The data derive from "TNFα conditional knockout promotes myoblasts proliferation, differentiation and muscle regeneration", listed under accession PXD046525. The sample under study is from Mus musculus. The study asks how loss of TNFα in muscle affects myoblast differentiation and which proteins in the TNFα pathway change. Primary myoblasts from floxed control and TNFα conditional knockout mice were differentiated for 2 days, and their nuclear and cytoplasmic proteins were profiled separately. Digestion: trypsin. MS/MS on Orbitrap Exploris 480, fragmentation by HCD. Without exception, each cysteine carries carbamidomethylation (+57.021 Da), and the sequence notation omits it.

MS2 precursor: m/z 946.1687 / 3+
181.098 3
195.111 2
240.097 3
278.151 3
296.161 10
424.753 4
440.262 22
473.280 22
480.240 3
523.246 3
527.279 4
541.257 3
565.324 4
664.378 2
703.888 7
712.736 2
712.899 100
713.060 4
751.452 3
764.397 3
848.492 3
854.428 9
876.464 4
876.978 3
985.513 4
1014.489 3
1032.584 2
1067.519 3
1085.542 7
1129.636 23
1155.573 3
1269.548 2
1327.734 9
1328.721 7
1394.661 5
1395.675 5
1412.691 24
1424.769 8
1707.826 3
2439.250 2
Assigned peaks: y14 2+ = 712.899, b13 = 1412.691, y11 = 1129.636, y4 = 440.262, y9 2+ = 473.280, int. PPT = 296.161, y13 = 1327.734, b16 2+ = 854.428, y14 = 1424.769, y14-H2O 2+ = 703.888, b10 = 1085.542, b13-NH3 = 1395.675, b13-H2O = 1394.661, y8 2+ = 424.753, y11 2+ = 565.324, y17 2+ = 876.464, y8 = 848.492, y7 = 751.452, b2-H2O = 240.097, b5-H2O = 541.257, b16 = 1707.826, int. PPT-H2O = 278.151, y13 2+ = 664.378, int. PP = 195.111, y10 = 1032.584
Proposed sequence: EQTTVKPTEAPTEPPTPSPPPTIPPAR
Certainty: fairly high
Elemental formula: C126H202N32O42
Precursor mass error: +6.6 ppm
Matched intensity: 85%
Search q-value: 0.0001
Protein match: Collagen alpha-1(XII) chain (Col12a1, Q60847)
Residues: 2290-2316
Taxon: Mus musculus
Observed mass: 2835.484 Da